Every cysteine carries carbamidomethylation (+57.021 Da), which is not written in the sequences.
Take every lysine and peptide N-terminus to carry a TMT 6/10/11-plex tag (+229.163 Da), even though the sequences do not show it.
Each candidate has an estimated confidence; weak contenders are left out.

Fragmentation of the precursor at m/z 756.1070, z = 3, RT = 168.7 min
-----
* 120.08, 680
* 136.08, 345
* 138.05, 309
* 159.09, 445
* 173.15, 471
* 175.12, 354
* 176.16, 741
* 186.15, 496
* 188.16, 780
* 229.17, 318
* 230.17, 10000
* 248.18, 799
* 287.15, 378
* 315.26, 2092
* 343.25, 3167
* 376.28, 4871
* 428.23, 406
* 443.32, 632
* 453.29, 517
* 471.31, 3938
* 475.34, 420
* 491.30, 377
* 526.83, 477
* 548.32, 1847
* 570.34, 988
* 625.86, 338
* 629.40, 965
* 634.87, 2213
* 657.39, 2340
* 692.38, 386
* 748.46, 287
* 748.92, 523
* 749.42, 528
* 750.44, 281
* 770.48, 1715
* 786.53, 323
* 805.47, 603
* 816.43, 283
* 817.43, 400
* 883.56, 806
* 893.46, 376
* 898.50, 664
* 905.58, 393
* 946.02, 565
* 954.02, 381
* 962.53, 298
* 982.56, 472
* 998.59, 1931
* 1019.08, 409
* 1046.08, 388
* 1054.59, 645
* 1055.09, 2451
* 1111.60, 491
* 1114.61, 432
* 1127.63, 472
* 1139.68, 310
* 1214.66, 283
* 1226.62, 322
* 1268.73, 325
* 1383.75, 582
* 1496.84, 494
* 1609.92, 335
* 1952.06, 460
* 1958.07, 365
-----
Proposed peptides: {"LQWLLDESFKGDK": "very high"}
Molecular formula: C97[13C]12H171N20[15N]3O28; Theoretical neutral mass: 2265.2978 Da; Precursor error: +0.6 ppm; Share of listed intensity explained: 78%; Cleavages seen: 12 of 12; Source protein: Endoplasmic reticulum aminopeptidase 1 (ERAP1, Q9NZ08); Protein positions: 814-826; Species: Homo sapiens; Observed mass: 2265.299 Da; Stretches of unproven order: none
Explained peaks:
| m/z | ion |
|---|---|
| 230.17 | intact tag |
| 376.28 | y1 |
| 471.31 | b2 |
| 343.25 | b1 |
| 657.39 | b3 |
| 634.87 | y7^2 |
| 315.26 | a1 |
| 998.59 | b6 |
| 548.32 | y3 |
| 770.48 | b4 |
| 570.34 | y6^2 |
| 629.40 | a3 |
| 883.56 | b5 |
| 120.08 | imm F |
| 898.50 | y11^2 |
| 443.32 | a2 |
| 805.47 | y10^2 |
| 1383.75 | y8 |
| 946.02 | b12^2 |
| 749.42 | y9^2 13C |
| 748.92 | y9^2 |
| 453.29 | y4^2 |
| 1496.84 | y9 |
| 526.83 | y5^2 |
| 1127.63 | b7 |
| 159.09 | imm W |
| 428.23 | int(QWL) |
| 905.58 | y4 |
| 692.38 | y8^2 |
| 954.02 | y12-17^2 |
| 491.30 | y2 |
| 625.86 | y7-18^2 |
| 1609.92 | y10 |
| 1268.73 | y7 |
| 1139.68 | y6 |
| 962.53 | y12^2 |
| 1214.66 | b8 |
| 750.44 | precursor-17^3 |

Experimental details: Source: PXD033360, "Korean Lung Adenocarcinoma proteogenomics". Organism(s): Homo sapiens. Sample details: material: lung tissue; clinical group: never-smoker lung adenocarcinoma without EGFR or ALK alteration; extract: tryptic peptides, high-pH reversed-phase fraction, global proteome; fraction: 23. Protease for the digest: trypsin. Acquisition: HCD on Q Exactive.